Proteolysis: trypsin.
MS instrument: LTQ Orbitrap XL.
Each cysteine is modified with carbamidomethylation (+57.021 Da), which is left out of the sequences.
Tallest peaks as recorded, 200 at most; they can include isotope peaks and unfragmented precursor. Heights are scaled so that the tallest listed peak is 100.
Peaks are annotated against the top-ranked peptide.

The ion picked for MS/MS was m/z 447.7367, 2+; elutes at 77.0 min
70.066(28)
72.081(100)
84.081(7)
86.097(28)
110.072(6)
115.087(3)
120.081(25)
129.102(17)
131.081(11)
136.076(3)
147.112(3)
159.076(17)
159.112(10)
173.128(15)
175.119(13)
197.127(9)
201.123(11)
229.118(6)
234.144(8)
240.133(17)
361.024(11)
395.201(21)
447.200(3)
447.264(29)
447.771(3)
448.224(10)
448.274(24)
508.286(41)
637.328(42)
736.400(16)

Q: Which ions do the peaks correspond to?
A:
y1 +R 175.119
y3 +GY 395.201
y4 +L 508.286
y5 +E 637.328
y6 +V 736.400
b2 +AS 159.076
b3-H2O 240.133
a2 131.081
internal-VE-CO 201.123
internal-VE 229.118
immonium V 72.081
immonium L/I 86.097
immonium Y 136.076

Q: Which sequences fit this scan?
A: ASVELGYR
Match probability: 99%

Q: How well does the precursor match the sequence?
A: Calculated m/z: 447.7376; error: -2.0 ppm.

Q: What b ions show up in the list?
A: b2.

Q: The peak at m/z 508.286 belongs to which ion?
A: You are looking at y4 at m/z 508.286, which corresponds to the last 4 residues (LGYR), charge 1+.

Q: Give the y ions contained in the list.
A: y1, y3, y4, y5 and y6.